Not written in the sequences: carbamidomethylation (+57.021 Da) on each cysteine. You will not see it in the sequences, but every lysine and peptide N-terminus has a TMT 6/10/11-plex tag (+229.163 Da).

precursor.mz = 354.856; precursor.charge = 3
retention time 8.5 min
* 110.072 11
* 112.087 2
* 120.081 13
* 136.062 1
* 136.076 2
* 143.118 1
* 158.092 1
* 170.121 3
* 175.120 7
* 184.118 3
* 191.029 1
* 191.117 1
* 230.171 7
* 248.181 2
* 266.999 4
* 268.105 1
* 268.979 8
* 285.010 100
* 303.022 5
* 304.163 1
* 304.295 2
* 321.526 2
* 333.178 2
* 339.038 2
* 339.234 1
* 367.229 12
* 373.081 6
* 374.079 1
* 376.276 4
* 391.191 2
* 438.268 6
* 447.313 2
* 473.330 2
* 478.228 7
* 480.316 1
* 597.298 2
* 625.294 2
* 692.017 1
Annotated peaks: 175.120: y1, 304.163: y2, 391.191: y3, 478.228: y4, 625.294: y5, 367.229: b1, 184.118: b1(2+), 438.268: b2, 158.092: y1-NH3, 339.234: a1, 110.072: imm H, 112.087: imm R-NH3, 120.081: imm F, 230.171: cleaved tag
Call: HAFSSER (99%)
Modifications: only the fixed ones
Calculated mass: 1061.5457 Da
Share of listed intensity explained: 33%
Specificity: one end was not made by the enzyme

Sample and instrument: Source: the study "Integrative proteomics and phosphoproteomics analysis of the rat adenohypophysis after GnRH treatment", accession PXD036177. The sample derives from Rattus norvegicus. Peptides were produced with trypsin as the protease. Instrument and fragmentation method: Q Exactive HF, HCD.